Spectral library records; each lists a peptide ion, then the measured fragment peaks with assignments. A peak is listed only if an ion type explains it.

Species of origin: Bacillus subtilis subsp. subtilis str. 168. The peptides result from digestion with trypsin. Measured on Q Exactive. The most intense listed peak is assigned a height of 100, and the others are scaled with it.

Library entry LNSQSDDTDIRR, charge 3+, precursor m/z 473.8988
101.071 7 imm(Q)
112.087 22 imm(R-17)
158.093 5 y1-17
175.119 100 y1
200.140 15 a2
211.108 32 b2-17
216.099 29 int. SQ
222.656 32 y3^2+
228.134 29 b2
314.191 8 y2-17
315.167 15 b3
330.142 5 int. NSQ
330.694 20 y5^2+
388.205 14 y6^2+
427.281 5 y3-17
444.304 22 y3
445.724 5 y7^2+
489.235 18 y8^2+
544.749 5 y9-17^2+
960.445 9 y8-17
1192.555 44 y10
ID confidence: secure

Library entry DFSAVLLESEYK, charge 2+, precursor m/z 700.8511
120.081 31 imm(F)
136.075 4 imm(Y)
147.113 10 y1
227.175 7 int. LL
235.107 100 a2
258.144 14 int. SAV
263.101 27 b2
310.175 21 y2
332.125 41 b3-18
350.133 12 b3
403.161 22 b4-18
526.245 10 y4
655.294 6 y5
768.373 13 y6
881.461 37 y7
980.535 13 y8
1051.562 12 y9
1138.599 18 y10
ID confidence: secure

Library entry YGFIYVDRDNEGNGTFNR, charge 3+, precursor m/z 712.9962
120.082 66 imm(F)
136.077 40 imm(Y)
175.120 5 y1
193.099 4 a2
221.094 17 b2
233.166 9 int. FI-28
249.161 2 int. IY-28
261.160 2 int. FI
272.136 1 y2-17
277.157 2 int. IY
318.183 2 int. GFI
368.163 22 b3
436.230 2 y3
534.271 3 int. YVDR
594.302 2 y5
697.806 4 y12^2+
738.832 1 y13-17^2+
765.374 6 y7
819.878 2 y14-18^2+
876.421 3 y15-18^2+
978.947 3 y17-17^2+
1008.463 2 y9
1279.586 11 y11
1493.679 23 y13
1639.724 12 y14-17
1656.746 100 y14
1769.832 44 y15
1916.899 13 y16
1973.922 30 y17
ID confidence: secure

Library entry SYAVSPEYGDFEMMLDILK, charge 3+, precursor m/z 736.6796
102.056 12 imm(E)
104.054 25 imm(M)
120.082 95 imm(F)
129.103 17 y1-18
130.087 13 y1-17
136.077 62 imm(Y)
143.118 10 int. AV-28
147.114 28 y1
157.098 14 int. SP-28
171.114 6 int. AV
185.093 14 int. SP
199.109 10 int. PE-28
223.109 100 a2
227.103 31 int. PE
235.110 5 int. YA
251.104 77 b2
260.198 24 y2
277.120 13 int. FE
314.137 17 int. SPE
322.141 78 b3
336.120 6 int. YGD
360.160 11 int. MLD
373.284 11 y3
421.212 13 b4
488.311 20 y4
491.204 12 int. MMLD
508.242 12 b5
562.218 25 int. PEYGD
601.392 23 y5
732.435 26 y6
863.473 36 y7
992.518 19 y8
ID confidence: secure

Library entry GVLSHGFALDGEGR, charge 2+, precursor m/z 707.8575
102.055 7 imm(E)
110.072 58 imm(H)
129.102 62 a2
157.097 22 b2
173.129 8 int. LS-28
175.119 12 y1
187.070 4 int. GE
195.089 11 int. HG
197.105 7 int. SH-28
201.124 17 int. LS
207.089 4 int. SH-18
225.098 21 int. SH
232.141 32 y2
270.181 15 b3
282.117 7 int. SHG
357.213 8 b4
418.205 60 y4
476.260 6 b5-18
494.274 9 b5
529.753 8 y10^2+
533.232 8 y5
646.313 11 y6
698.362 6 b7
717.352 20 y7
864.418 17 y8
921.446 100 y9
1058.495 23 y10
1145.529 17 y11
ID confidence: secure